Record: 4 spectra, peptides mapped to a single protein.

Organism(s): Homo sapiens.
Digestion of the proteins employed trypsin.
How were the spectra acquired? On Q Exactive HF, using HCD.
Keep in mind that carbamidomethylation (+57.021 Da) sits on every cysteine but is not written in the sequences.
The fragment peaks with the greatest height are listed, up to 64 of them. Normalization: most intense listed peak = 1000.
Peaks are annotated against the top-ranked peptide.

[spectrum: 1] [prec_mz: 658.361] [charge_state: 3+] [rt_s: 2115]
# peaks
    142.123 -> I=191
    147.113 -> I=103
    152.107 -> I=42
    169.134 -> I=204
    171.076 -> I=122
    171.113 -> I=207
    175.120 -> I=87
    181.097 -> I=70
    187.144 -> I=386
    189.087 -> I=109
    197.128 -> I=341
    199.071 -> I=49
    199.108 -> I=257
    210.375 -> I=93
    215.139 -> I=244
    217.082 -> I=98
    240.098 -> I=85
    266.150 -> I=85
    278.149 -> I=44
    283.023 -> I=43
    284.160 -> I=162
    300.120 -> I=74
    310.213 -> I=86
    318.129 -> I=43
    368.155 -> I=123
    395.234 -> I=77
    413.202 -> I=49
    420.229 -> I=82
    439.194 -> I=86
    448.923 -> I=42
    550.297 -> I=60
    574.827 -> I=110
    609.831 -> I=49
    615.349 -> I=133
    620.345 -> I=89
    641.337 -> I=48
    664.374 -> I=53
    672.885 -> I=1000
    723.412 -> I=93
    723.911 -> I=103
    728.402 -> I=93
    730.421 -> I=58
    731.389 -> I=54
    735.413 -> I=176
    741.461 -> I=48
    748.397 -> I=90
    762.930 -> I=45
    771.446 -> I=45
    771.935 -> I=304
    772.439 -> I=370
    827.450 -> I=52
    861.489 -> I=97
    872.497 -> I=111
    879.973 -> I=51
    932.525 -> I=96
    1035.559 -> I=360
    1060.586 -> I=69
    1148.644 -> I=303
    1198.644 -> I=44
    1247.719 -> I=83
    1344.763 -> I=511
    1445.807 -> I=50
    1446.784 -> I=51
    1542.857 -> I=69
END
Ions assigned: 147.113 y1, 171.076 int. TS-18, 171.113 int. PT-28, 181.097 int. PT-18, 187.144 a2, 189.087 int. TS, 197.128 b2-18, 199.071 int. SE-18, 199.108 int. PT, 215.139 b2, 217.082 int. SE, 284.160 b3-18, 300.120 int. TSE-18, 310.213 int. PVI, 318.129 int. TSE, 413.202 b4-18, 574.827 y10^2, 615.349 y6, 664.374 y12-17^2, 672.885 y12^2, 723.412 y13^2, 723.911 y13^2 iso1, 728.402 b13^2, 730.421 int. PVIYTR, 748.397 b14-17^2, 762.930 y14-18^2, 771.446 y7, 771.935 y14^2, 772.439 y14^2 iso1, 827.450 y15-18^2, 872.497 y8, 879.973 y16^2, 1035.559 y9, 1148.644 y10, 1247.719 y11, 1344.763 y12, 1445.807 y13, 1542.857 y14
Best hit: ITSEPTPVIYTRPGNTVK
ID confidence: confident, 99%

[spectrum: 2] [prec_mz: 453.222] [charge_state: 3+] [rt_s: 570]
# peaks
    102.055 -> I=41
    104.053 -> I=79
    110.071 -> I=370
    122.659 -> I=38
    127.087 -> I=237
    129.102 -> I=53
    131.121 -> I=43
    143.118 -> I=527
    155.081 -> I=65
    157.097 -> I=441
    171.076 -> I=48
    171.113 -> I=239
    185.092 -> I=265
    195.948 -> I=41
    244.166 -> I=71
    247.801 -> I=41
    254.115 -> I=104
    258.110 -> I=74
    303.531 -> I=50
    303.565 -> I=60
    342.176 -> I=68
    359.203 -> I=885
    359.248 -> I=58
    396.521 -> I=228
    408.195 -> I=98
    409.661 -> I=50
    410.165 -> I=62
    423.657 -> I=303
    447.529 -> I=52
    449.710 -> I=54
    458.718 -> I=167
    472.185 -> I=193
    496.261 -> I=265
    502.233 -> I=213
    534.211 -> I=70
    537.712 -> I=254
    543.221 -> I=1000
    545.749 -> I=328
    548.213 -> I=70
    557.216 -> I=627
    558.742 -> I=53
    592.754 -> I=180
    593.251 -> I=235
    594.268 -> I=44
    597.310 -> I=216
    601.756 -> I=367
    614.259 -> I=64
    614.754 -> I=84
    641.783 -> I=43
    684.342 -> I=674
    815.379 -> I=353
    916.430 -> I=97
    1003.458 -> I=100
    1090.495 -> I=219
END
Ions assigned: 104.053 immonium M, 110.071 immonium H, 143.118 a2, 157.097 int. PS-28, 171.113 b2, 185.092 int. PS, 342.176 y3-17, 359.203 y3, 396.521 y11^3, 408.195 y7^2, 449.710 y8-18^2, 458.718 y8^2, 496.261 y4, 502.233 y9^2, 545.749 y10^2, 594.268 y11^2, 597.310 y5, 684.342 y6, 815.379 y7, 916.430 y8, 1003.458 y9, 1090.495 y10
Best hit: VAPSSTMSTHPSR
ID confidence: confident, 99%

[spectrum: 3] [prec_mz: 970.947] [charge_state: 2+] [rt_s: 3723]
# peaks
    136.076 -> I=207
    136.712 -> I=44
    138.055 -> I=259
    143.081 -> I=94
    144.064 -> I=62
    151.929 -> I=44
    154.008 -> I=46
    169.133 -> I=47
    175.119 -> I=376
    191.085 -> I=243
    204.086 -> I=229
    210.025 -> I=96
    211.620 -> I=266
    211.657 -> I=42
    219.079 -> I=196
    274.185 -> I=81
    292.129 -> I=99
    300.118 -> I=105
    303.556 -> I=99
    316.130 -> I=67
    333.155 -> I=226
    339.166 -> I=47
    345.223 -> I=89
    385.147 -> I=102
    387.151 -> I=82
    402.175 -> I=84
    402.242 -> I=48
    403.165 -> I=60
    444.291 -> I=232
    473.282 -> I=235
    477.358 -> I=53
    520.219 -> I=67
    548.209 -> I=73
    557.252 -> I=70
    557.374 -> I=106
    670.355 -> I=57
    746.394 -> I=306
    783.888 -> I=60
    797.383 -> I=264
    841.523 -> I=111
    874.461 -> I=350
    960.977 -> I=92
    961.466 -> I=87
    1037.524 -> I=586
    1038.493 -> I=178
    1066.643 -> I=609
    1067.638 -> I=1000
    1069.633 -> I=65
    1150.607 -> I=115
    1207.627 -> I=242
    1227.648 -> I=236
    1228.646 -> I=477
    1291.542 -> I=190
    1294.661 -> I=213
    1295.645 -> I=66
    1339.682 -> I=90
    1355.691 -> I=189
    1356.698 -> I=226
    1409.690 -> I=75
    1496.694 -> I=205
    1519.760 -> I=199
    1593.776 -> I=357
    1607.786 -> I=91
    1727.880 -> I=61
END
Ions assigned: 136.076 immonium Y, 175.119 y1, 191.085 a2, 219.079 b2, 274.185 y2, 300.118 int. PSD, 387.151 int. PSDS, 402.242 y3, 473.282 y4, 557.252 int. PSDSGL, 746.394 y6, 797.383 y14^2, 874.461 y7, 1037.524 y8, 1150.607 y9, 1207.627 y10, 1294.661 y11, 1409.690 y12, 1496.694 y13, 1593.776 y14
Best hit: SMEPSDSGLYQCIAQVR
ID confidence: confident, 99%

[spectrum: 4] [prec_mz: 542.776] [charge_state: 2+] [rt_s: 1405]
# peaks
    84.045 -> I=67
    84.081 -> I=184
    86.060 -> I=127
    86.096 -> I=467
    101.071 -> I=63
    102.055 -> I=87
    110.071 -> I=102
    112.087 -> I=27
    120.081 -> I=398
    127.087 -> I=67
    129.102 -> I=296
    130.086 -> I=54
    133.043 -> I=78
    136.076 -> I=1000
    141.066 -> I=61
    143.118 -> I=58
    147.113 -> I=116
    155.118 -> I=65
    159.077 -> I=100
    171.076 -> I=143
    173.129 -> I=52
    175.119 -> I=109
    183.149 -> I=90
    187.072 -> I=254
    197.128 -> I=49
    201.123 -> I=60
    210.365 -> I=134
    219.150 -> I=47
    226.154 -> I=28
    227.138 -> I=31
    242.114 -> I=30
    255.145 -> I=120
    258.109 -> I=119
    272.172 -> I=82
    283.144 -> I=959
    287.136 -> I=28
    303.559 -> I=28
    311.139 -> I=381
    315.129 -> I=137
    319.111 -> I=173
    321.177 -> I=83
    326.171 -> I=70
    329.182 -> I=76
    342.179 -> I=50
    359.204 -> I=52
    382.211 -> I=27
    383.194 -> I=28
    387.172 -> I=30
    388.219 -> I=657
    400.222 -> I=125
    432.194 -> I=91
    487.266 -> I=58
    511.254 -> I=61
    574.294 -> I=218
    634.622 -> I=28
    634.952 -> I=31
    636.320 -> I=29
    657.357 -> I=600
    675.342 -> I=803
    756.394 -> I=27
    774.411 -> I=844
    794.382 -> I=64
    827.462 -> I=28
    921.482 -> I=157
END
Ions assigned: 84.045 immonium Q-17, 101.071 immonium Q, 112.087 immonium R-17, 120.081 immonium F, 136.076 immonium Y, 173.129 int. VT-28, 175.119 y1, 201.123 int. VT, 255.145 y2-17, 272.172 y2, 283.144 a2, 311.139 b2, 342.179 y3-17, 359.204 y3, 382.211 a3, 487.266 y4, 511.254 b4, 574.294 y5, 675.342 y6, 756.394 y7-18, 774.411 y7, 921.482 y8
Best hit: YFVTSQSPR
ID confidence: confident, 99%

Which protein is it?
Matrix-remodeling-associated protein 5 (MXRA5, Q9NR99).